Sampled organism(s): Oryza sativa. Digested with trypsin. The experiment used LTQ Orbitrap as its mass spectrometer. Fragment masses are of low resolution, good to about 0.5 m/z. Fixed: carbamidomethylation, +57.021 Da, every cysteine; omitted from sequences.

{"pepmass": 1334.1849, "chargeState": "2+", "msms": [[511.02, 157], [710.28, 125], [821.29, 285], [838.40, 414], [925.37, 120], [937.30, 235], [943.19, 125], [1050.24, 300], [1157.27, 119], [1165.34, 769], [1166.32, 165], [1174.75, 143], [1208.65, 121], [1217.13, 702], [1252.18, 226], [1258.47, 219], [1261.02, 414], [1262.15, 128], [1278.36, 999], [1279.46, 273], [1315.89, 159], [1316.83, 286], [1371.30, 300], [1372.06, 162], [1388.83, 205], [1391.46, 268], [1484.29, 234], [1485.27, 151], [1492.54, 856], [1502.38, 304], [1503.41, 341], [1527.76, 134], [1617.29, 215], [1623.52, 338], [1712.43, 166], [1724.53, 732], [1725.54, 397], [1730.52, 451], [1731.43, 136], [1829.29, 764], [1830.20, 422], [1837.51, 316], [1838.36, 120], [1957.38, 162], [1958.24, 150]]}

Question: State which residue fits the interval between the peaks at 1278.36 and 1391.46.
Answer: The interval measures 113.10 and matches leucine or isoleucine (L/I), residue mass 113.08.

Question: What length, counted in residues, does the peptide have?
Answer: 24 amino acid residues.

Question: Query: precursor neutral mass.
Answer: 2666.355 Da, i.e. (m/z − 1.00728) × 2.

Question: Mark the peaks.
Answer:
mz,ion
511.02,y4
710.28,y6
838.40,y7
937.30,y8
1050.24,y9
1165.34,y10
1278.36,y11
1391.46,y12
1492.54,y13
1623.52,y14
1724.53,y15
1837.51,y16
1217.13,y22²⁺
943.19,b9
1502.38,b14
1730.52,b16
925.37,b9-H2O
1157.27,b11-H2O
1258.47,b12-H2O
1712.43,b16-H2O
1166.32,y10 M+1
1279.46,y11 M+1
1503.41,b14 M+1
1725.54,y15 M+1
1731.43,b16 M+1
1838.36,y16 M+1

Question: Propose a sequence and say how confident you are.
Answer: {"AYPLADAQLTMTILDLVQQASNYK": "99%"}

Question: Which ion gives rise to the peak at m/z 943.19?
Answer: Assignment for m/z 943.19: b9, i.e. the first 9 residues (AYPLADAQL), charge 1+.